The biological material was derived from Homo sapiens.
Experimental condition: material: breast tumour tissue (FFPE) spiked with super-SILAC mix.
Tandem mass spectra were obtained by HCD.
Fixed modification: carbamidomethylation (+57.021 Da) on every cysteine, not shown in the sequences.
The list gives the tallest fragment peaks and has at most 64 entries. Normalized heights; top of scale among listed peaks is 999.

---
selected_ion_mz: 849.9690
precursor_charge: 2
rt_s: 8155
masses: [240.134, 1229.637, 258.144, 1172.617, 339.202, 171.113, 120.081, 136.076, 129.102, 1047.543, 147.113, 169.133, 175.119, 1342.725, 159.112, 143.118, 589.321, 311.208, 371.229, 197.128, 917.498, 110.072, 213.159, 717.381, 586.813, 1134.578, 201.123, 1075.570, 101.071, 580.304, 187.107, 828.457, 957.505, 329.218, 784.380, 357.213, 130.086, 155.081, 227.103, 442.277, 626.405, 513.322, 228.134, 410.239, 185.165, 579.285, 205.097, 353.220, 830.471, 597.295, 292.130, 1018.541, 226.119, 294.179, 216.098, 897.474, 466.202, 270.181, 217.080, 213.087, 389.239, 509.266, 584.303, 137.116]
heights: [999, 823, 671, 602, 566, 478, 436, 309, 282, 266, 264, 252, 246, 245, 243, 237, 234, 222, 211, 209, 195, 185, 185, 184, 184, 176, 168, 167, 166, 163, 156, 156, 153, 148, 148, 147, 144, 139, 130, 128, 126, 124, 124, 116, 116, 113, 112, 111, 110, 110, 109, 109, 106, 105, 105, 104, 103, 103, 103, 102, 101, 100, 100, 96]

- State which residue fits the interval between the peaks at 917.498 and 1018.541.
  Observed difference: 101.043. Matching residue: threonine (T). Residue mass: 101.048.

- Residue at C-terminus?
  Residue: lysine (K).

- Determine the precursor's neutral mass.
  1697.923 Da, from (m/z − 1.00728) × 2.

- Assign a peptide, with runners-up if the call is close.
  VASVLGPGTSLQAELEK, probability 0.99

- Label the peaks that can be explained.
  b3-H2O at 240.134, y12 at 1229.637, b3 at 258.144, y11 at 1172.617, b4-H2O at 339.202, b2 at 171.113, y1-H2O at 129.102, y1 at 147.113, y13 at 1342.725, int SV-CO at 159.112, a2 at 143.118, y5 at 589.321, y3-H2O at 371.229, y8 at 917.498, int VL at 213.159, y6 at 717.381, y11++ at 586.813, int SL at 201.123, y10 at 1075.570, immonium Q at 101.071, int SV at 187.107, a4 at 329.218, b4 at 357.213, y1-NH3 at 130.086, int GP at 155.081, int VL-CO at 185.165, y7 at 830.471, y9 at 1018.541, int VLG at 270.181, y3 at 389.239, int PGTSLQ at 584.303